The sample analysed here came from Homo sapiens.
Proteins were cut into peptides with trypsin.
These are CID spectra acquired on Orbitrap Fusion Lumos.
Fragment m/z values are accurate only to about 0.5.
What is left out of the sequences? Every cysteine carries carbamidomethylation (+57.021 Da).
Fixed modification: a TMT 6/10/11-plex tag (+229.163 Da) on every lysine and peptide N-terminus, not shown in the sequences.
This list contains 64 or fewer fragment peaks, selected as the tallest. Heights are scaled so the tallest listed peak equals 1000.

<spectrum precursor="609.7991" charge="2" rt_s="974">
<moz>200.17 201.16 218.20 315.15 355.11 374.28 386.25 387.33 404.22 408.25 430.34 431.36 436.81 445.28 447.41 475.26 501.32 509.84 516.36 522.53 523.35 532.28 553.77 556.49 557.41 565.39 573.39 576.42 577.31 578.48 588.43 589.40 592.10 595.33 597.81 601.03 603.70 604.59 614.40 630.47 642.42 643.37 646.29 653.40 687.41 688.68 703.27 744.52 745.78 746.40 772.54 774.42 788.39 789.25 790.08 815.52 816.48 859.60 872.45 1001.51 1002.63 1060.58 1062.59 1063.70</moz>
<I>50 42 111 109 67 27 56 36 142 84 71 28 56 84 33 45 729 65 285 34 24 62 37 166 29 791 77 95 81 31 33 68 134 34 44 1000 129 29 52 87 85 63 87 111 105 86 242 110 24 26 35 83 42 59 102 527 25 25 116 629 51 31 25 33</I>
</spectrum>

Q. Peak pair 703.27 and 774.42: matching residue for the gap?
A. Gap of 71.15 observed, consistent with residue mass 71.04 for alanine (A).

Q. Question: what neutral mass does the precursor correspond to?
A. Multiplying (m/z − 1.00728) by 2 gives a neutral mass of 1217.584 Da.

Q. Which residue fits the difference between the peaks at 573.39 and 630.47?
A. gap=57.08; residue=glycine (G); residue mass=57.02

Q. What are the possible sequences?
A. GSAAGGGGAGEQA (0.99)

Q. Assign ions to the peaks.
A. 200.17: y(2)-H2O, 218.20: y(2), 374.28: b(2), 386.25: y(4)-H2O, 404.22: y(4), 445.28: b(3), 475.26: y(5), 516.36: b(4), 532.28: y(6), 573.39: b(5), 589.40: y(7), 601.03: prec-H2O^2, 630.47: b(6), 646.29: y(8), 687.41: b(7), 703.27: y(9), 744.52: b(8), 774.42: y(10), 815.52: b(9), 816.48: b(9) iso1, 872.45: b(10), 1001.51: b(11), 1002.63: b(11) iso1